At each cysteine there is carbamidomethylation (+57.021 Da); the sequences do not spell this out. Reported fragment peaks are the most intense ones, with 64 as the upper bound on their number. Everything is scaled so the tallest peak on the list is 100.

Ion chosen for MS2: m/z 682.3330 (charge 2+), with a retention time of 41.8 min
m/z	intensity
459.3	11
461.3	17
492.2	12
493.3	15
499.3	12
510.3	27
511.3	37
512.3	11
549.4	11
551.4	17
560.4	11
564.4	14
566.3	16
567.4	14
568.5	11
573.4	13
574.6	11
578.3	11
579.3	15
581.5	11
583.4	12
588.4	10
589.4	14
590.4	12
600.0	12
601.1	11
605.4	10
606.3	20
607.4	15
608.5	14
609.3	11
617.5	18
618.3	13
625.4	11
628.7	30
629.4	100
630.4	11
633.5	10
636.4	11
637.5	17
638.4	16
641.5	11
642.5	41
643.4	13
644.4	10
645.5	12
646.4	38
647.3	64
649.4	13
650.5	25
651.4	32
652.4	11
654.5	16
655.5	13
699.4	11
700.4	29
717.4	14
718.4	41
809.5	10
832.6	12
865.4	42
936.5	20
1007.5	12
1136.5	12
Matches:
1. NLQ[+0.9840]AAFAGESQAR	0.70
2. N[+0.9840]LQAAFAGESQAR	0.30
Precursor neutral mass: 1362.651 Da
Peaks accounted for for the leading candidate:
459.3	11	none
461.3	17	y4
492.2	12	none
493.3	15	none
499.3	12	b5
510.3	27	none
511.3	37	none
512.3	11	none
549.4	11	none
551.4	17	none
560.4	11	none
564.4	14	none
566.3	16	none
567.4	14	none
568.5	11	none
573.4	13	none
574.6	11	none
578.3	11	none
579.3	15	none
581.5	11	none
583.4	12	none
588.4	10	none
589.4	14	none
590.4	12	none
600.0	12	none
601.1	11	none
605.4	10	none
606.3	20	none
607.4	15	none
608.5	14	none
609.3	11	none
617.5	18	none
618.3	13	none
625.4	11	y12^2+
628.7	30	none
629.4	100	none
630.4	11	none
633.5	10	none
636.4	11	none
637.5	17	none
638.4	16	none
641.5	11	none
642.5	41	none
643.4	13	none
644.4	10	none
645.5	12	none
646.4	38	b6
647.3	64	y6
649.4	13	none
650.5	25	none
651.4	32	none
652.4	11	none
654.5	16	none
655.5	13	none
699.4	11	none
700.4	29	b7-NH3 or y7-H2O
717.4	14	b7
718.4	41	y7
809.5	10	none
832.6	12	none
865.4	42	y8
936.5	20	y9
1007.5	12	y10
1136.5	12	y11

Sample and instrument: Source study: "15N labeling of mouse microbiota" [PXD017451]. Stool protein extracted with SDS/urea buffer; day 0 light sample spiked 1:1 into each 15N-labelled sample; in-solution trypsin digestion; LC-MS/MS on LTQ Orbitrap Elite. Sample conditions: organism: Mus musculus gut microbiota; material: stool; treatment: 15N-labelled diet; mixture: labelled sample plus unlabelled day 0 reference. Peptides were generated by digestion with trypsin. Instrument and fragmentation method: LTQ Orbitrap Elite, CID. Fragment masses are of low resolution, good to about 0.5 m/z.